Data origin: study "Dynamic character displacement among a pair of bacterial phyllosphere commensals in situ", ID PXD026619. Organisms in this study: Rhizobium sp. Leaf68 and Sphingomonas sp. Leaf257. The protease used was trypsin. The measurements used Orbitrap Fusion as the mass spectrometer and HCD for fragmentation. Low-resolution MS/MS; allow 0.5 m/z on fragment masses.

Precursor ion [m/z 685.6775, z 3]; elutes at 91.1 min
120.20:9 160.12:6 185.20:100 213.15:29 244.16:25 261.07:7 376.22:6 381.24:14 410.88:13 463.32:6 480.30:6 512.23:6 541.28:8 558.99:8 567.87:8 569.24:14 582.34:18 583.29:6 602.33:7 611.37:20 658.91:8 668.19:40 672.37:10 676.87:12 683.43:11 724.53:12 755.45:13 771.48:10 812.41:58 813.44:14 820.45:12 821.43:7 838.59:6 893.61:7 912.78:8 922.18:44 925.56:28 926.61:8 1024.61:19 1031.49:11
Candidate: VIGGSGGGWMEVLGSGMVHPK, high
Formula: C90H143N25O26S2
Calculated monoisotopic mass: 2054.0078 Da
Error: +1.4 ppm
Cleavages seen: 12 of 20
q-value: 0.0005
Stretches of unproven order: V1-I2, G4-W9, M10-E11, P20-K21
Matched peaks: a2+ at 185.20 | b2+ at 213.15 | y2+ at 244.16 | y3+ at 381.24 | y4+ at 480.30 | y5+ at 611.37 | y6+ at 668.19 | y7+ at 755.45 | b9+ at 771.48 | y8+ at 812.41 | y8+ iso1 at 813.44 | y18++ at 893.61 | y19++ at 922.18 | y9+ at 925.56 | y9+ iso1 at 926.61 | y10+ at 1024.61 | b11+ at 1031.49